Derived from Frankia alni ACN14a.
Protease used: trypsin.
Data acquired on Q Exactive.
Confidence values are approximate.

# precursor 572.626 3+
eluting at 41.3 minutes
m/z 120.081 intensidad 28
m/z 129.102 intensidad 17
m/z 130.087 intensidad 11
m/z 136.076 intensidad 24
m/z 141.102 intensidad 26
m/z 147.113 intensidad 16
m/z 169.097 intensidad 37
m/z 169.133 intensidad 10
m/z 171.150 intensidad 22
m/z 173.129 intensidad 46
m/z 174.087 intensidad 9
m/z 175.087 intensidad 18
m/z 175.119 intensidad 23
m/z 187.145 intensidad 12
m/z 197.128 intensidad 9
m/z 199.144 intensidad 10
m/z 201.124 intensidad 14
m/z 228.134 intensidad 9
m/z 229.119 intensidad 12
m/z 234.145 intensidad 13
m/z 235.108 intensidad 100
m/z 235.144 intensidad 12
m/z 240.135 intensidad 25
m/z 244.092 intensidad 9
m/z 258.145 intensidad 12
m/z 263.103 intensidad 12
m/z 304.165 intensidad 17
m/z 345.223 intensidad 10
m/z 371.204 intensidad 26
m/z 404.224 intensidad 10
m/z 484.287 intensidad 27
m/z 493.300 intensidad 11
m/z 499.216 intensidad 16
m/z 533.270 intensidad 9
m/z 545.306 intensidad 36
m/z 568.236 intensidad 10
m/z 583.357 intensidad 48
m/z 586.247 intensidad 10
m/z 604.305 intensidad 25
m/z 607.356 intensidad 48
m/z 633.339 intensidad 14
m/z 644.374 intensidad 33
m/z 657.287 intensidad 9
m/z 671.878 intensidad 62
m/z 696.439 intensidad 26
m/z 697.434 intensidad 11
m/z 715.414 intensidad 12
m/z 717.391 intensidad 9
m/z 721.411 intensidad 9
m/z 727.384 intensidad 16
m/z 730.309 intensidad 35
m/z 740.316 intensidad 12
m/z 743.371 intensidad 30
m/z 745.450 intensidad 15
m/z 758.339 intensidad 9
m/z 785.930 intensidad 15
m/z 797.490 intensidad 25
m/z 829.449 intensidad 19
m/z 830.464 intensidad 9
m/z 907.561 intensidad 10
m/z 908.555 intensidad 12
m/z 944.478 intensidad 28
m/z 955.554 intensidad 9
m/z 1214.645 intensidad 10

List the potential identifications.
1) DFPAASGDSATIVLHSK: 0.99

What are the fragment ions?
120.08 = Imm-F, 129.10 = y1-H2O, 130.09 = y1-NH3, 147.11 = y1, 234.15 = y2, 235.11 = a2, 240.14 = int(PAA), 263.10 = b2, 371.20 = y3, 484.29 = y4, 499.22 = int(PAASGD), 583.36 = y5, 696.44 = y6, 727.38 = y15 2+, 797.49 = y7, 955.55 = y9, 1214.65 = y12

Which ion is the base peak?
m/z 235.108 corresponds to a2, i.e. the first 2 residues (DF), charge 1+, minus CO.

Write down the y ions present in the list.
y1, y2, y3, y4, y5, y6, y7, y9, y12 and y15.

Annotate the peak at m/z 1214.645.
m/z 1214.645, ion y12, the last 12 residues (SGDSATIVLHSK), charge 1+.